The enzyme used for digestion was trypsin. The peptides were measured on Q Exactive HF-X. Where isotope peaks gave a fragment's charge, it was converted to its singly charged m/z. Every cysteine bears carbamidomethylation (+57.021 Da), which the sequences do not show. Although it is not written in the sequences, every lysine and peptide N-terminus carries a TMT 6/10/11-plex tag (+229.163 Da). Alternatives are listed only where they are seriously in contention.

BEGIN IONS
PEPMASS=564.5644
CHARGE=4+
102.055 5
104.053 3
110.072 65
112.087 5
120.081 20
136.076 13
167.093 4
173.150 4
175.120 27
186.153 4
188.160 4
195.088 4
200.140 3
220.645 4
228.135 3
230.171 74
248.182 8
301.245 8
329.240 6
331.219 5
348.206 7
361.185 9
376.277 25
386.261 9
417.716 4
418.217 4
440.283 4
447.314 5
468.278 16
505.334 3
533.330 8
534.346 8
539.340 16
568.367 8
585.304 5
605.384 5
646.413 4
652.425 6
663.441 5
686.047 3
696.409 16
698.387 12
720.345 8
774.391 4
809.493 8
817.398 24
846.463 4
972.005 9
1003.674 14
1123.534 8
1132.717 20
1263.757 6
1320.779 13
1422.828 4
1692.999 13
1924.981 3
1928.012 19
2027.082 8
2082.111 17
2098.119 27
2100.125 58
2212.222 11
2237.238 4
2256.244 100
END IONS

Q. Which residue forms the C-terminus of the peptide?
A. Arginine, i.e. R.

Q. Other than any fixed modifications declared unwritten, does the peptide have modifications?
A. No modification to report.

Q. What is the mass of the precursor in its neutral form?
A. Applying (m/z − 1.00728) × 4 yields 2254.228 Da.

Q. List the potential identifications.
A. VGFLKEMGTPGYRGER, probability 99%

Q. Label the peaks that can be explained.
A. 175.120 (y1), 361.185 (y3), 417.716 (y7++), 1123.534 (y10), 329.240 (b1), 386.261 (b2), 533.330 (b3), 646.413 (b4), 1003.674 (b5), 1132.717 (b6), 1263.757 (b7), 1320.779 (b8), 720.345 (y6-NH3), 817.398 (y7-NH3), 301.245 (a1), 505.334 (a3), 102.055 (E immonium), 104.053 (M immonium), 112.087 (R-NH3 immonium), 120.081 (F immonium), 136.076 (Y immonium), 230.171 (tag ion)

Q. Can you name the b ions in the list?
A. b1, b2, b3, b4, b5, b6, b7 and b8.